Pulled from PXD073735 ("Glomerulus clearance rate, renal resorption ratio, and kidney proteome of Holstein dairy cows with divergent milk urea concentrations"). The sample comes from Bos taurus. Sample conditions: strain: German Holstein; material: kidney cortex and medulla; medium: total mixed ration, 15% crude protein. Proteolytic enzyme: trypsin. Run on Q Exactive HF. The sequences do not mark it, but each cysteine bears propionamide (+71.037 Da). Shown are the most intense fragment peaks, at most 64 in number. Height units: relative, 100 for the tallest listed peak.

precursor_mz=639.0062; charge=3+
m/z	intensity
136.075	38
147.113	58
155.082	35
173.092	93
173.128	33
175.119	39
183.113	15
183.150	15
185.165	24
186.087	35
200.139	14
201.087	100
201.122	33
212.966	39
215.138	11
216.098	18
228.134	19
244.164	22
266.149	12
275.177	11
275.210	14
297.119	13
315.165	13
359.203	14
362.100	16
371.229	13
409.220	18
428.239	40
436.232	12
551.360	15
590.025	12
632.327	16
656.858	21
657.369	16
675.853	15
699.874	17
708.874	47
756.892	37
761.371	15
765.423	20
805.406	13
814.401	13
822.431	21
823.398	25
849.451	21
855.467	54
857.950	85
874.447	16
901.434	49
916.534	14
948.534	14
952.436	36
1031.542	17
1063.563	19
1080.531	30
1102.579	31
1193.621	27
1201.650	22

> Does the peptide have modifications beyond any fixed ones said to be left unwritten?
None to report.

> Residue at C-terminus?
K = lysine.

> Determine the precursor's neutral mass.
Using (m/z − 1.00728) × 3, the mass is 1913.997 Da.

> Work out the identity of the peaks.
| m/z | ion |
|---|---|
| 147.11 | y1 +K |
| 275.21 | y2 +K |
| 551.36 | y4 +YI |
| 916.53 | y7 +HLD |
| 1031.54 | y8 +D |
| 1102.58 | y9 +A |
| 1201.65 | y10 +V |
| 708.87 | y12^2+ +SQ |
| 765.42 | y13^2+ +L |
| 822.43 | y14^2+ +N |
| 857.95 | y15^2+ +A |
| 201.09 | b2 +AE |
| 656.86 | y11-17^2+ |
| 699.87 | y12-18^2+ |
| 756.89 | y13-17^2+ |
| 849.45 | y15-17^2+ |
| 173.09 | a2 |
| 173.13 | int LS-28 |
| 183.11 | int LS-18 |
| 186.09 | int AN |
| 200.14 | int NL-28 |
| 201.12 | int LS |
| 216.10 | int SQ |
| 228.13 | int NL |
| 315.17 | int NLS |
| 136.08 | Y immonium |

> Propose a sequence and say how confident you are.
AEANLSQVADHLDYIKK, probability 90%

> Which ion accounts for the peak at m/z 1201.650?
That peak, m/z 1201.650, is y10: the last 10 residues (VADHLDYIKK), charge 1+.

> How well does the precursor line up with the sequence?
Taking 639.0022 as the calculated m/z, the error equals +6.3 ppm.

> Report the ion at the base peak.
The peak at m/z 201.087 comes from b2, that is, the first 2 residues (AE), charge 1+.